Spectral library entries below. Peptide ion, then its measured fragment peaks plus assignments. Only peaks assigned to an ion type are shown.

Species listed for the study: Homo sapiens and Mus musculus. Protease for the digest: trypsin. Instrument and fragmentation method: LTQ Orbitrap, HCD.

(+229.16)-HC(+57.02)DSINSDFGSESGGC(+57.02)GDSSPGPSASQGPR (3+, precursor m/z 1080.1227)
120.081 (17) "imm F"
133.043 (12) "imm C(cam)"
145.060 (5) "GS internal"
155.081 (12) "PG internal"
175.118 (10) "y1"
184.071 (7) "NS-H2O internal"
199.071 (7) "SE-H2O internal"
202.082 (11) "NS internal"
217.081 (5) "SE internal"
218.059 (9) "GC(+57.02) internal"
230.170 (34) "cleaved tag"
255.145 (9) "y2-NH3"
272.171 (10) "y2"
312.166 (12) "y3-NH3"
317.108 (6) "NSD internal"
321.646 (8) "b3++"
329.193 (19) "y3"
333.086 (14) "C(+57.02)GD internal"
339.233 (11) "a1"
356.157 (10) "b4-H2O++"
365.163 (18) "b4++"
367.229 (34) "b1"
400.205 (6) "y8++"
457.250 (10) "y4"
478.726 (12) "b6++"
499.264 (5) "a2"
527.259 (14) "b2"
544.283 (24) "y5"
570.750 (6) "b8-H2O++"
571.244 (6) "b8-NH3++"
579.754 (16) "b8++"
615.319 (15) "y6"
642.285 (70) "b3"
701.322 (7) "a4"
702.350 (14) "y7"
711.307 (13) "b4-H2O"
729.317 (49) "b4"
799.404 (26) "y8"
814.406 (20) "a5"
824.391 (8) "b5-H2O"
842.400 (27) "b5"
856.424 (33) "y9"
935.467 (6) "y10-H2O"
936.455 (15) "y10-NH3"
953.477 (100) "y10"
956.444 (21) "b6"
1040.509 (16) "y11"
1127.540 (29) "y12"
1141.486 (8) "b8-NH3"
1158.501 (34) "b8"
1299.586 (10) "y14"
1300.592 (12) "y14 iso1"
1305.570 (6) "b9"
Reliability: almost certain, 99%

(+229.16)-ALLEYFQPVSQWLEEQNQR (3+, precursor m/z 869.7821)
120.081 (44) "imm F"
136.075 (24) "imm Y"
159.091 (11) "imm W"
169.133 (25) "PV-CO internal"
175.119 (9) "y1"
197.128 (11) "PV internal"
216.097 (10) "SQ internal"
230.170 (14) "cleaved tag"
266.149 (4) "PVS-H2O internal"
276.134 (6) "FQ internal"
284.160 (6) "PVS internal"
286.151 (4) "y2-NH3"
301.207 (14) "b1"
303.177 (5) "y2"
386.297 (4) "a2"
400.194 (4) "y3-NH3"
402.176 (4) "SQW internal"
414.291 (25) "b2"
417.220 (6) "y3"
527.375 (27) "b3"
545.278 (13) "y4"
628.423 (10) "a4"
656.418 (100) "b4"
674.320 (17) "y5"
791.485 (14) "a5"
803.362 (20) "y6"
819.480 (63) "b5"
916.446 (23) "y7"
938.554 (8) "a6"
966.549 (18) "b6"
1066.611 (6) "a7"
1094.606 (24) "b7"
1102.525 (15) "y8"
1230.583 (4) "y9"
1231.584 (4) "y9 iso1"
1317.613 (17) "y10"
1318.617 (17) "y10 iso1"
1513.735 (12) "y12"
1514.737 (16) "y12 iso1"
Reliability: almost certain, 99%

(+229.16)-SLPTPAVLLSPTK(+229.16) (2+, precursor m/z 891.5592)
169.097 (12) "PA internal"
171.112 (3) "AV internal"
199.107 (13) "PT internal"
230.170 (100) "cleaved tag"
268.165 (19) "PAV internal"
289.207 (15) "a1"
317.202 (70) "b1"
367.197 (7) "PTPA internal"
376.275 (27) "y1"
381.249 (9) "PAVL internal"
402.291 (28) "a2"
412.275 (6) "b2-H2O"
430.286 (46) "b2"
466.265 (4) "PTPAV internal"
477.323 (3) "y2"
494.332 (3) "PAVLL internal"
527.338 (4) "b3"
574.375 (48) "y3"
579.349 (4) "PTPAVL internal"
600.391 (7) "a4"
628.385 (17) "b4"
661.407 (29) "y4"
768.479 (4) "a6"
774.490 (10) "y5"
796.474 (11) "b6"
867.547 (3) "a7"
887.574 (8) "y6"
895.543 (9) "b7"
896.546 (10) "b7 iso1"
986.643 (3) "y7"
987.645 (3) "y7 iso1"
1008.627 (6) "b8"
1009.630 (7) "b8 iso1"
1154.733 (4) "y9"
Reliability: almost certain, 99%

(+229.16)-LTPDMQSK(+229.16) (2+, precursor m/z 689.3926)
213.086 (10) "PD internal"
230.169 (100) "cleaved tag"
314.134 (4) "TPD internal"
315.259 (29) "a1"
343.254 (44) "b1"
344.126 (4) "PDM internal"
376.275 (16) "y1"
416.307 (11) "a2"
426.291 (4) "b2-H2O"
444.302 (31) "b2"
463.307 (24) "y2"
472.185 (5) "PDMQ internal"
574.339 (5) "y3-NH3"
591.366 (12) "y3"
656.381 (28) "b4"
680.387 (2) "p-H2O++"
722.406 (35) "y4"
787.421 (6) "b5"
820.407 (2) "y5-NH3"
837.432 (9) "y5"
887.485 (3) "a6"
915.479 (7) "b6"
917.460 (2) "y6-NH3"
934.485 (46) "y6"
1002.511 (2) "b7"
1035.533 (16) "y7"
Reliability: almost certain, 99%